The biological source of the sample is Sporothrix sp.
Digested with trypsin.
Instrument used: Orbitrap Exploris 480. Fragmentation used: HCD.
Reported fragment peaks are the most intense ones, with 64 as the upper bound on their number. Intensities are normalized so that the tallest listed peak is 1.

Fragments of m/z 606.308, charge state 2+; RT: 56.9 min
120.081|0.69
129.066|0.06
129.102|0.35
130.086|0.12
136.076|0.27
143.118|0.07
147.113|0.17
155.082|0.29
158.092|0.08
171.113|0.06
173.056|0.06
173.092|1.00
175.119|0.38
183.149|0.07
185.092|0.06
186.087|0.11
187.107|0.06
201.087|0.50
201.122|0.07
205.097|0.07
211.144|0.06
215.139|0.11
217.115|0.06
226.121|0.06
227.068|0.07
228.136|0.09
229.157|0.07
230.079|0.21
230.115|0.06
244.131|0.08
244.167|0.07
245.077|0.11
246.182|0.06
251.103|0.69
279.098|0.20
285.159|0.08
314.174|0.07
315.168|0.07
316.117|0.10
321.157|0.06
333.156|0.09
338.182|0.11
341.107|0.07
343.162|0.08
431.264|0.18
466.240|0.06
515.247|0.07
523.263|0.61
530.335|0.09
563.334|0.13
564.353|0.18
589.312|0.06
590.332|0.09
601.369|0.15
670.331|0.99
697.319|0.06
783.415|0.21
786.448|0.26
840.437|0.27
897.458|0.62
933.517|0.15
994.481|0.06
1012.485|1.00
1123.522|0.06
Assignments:
  147.11 y1 +K
  246.18 y2 +V
  431.26 y4 +GQ
  530.34 y5 +V
  601.37 y6 +A
  786.45 y8 +GQ
  933.52 y9 +F
  279.10 b2 +DY
  129.10 y1-H2O
  130.09 y1-NH3
  229.16 y2-NH3
  251.10 a2
  228.14 internal AVG
  333.16 internal FGQ
  120.08 immonium F
  136.08 immonium Y
Rank 1: DYFGQAVGQVK, probability 99%
Molecular formula: C55H82N14O17
Calculated mass: 1210.5982 Da
Matched intensity: 29%
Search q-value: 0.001
Protein match: RNA-binding RNA annealing protein (YRA1, A0ABP0D7F9)
Position in protein: 89-99
Neutral mass: 1210.601 Da